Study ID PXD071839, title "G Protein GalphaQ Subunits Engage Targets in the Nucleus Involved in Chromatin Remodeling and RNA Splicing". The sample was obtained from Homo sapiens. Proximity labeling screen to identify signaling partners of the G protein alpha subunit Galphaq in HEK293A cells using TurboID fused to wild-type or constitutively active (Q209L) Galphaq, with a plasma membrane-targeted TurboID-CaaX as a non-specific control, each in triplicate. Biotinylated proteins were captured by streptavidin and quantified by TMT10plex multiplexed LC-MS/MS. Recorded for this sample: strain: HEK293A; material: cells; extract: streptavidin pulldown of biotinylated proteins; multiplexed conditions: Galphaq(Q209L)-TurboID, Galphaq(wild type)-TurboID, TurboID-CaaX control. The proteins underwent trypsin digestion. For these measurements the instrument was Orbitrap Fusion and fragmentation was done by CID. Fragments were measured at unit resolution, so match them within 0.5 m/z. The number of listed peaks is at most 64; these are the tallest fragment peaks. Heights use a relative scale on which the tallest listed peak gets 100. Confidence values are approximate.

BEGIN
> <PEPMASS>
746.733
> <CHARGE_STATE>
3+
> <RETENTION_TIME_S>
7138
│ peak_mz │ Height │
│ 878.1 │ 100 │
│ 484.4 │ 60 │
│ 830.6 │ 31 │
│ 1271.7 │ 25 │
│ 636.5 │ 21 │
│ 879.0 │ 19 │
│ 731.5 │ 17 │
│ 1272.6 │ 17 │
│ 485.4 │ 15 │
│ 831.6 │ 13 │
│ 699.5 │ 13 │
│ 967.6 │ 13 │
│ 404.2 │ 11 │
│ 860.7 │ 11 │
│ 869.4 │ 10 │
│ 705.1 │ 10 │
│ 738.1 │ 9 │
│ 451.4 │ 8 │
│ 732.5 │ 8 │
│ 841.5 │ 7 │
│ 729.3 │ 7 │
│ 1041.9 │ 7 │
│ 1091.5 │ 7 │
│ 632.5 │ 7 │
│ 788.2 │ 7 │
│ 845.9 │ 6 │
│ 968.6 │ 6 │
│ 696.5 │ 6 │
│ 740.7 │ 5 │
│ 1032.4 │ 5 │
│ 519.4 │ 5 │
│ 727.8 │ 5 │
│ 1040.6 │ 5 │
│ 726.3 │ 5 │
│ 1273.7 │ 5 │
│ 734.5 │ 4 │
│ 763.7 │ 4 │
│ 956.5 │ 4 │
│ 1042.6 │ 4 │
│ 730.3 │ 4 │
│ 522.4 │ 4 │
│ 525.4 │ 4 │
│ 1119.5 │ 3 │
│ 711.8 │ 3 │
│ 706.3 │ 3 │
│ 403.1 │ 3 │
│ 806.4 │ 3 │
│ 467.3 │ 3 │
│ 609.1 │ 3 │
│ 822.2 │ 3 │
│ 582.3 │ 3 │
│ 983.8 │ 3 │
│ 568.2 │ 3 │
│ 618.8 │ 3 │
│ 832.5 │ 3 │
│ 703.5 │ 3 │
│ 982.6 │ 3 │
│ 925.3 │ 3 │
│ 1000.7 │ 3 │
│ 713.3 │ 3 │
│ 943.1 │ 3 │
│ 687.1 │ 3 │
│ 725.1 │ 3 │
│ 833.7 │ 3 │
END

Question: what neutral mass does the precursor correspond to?
2237.177 Da [(m/z − 1.00728) × 3].

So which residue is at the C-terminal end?
Arginine, i.e. R.

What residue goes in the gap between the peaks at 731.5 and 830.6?
Gap of 99.1 observed, consistent with residue mass 99.1 for valine (V).

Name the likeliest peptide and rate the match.
[TMTpro]-VDLVVHPSMDQNDPLVR
Assignment confidence: 0.99

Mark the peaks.
404.2: b1
467.3: y4-NH3
484.4: y4
485.4: y4 isotope
519.4: b2
582.3: y5-NH3
632.5: b3
636.5: y11++
699.5: b10++
703.5: a4
705.1: y12++
713.3: y6
731.5: b4
732.5: b4 isotope
830.6: b5
831.6: b5 isotope
841.5: y7
860.7: y15++
869.4: b13-H2O++ or b13-NH3++
878.1: b13++
956.5: y8
967.6: b6
968.6: b6 isotope
1271.7: y11
1272.6: y11 isotope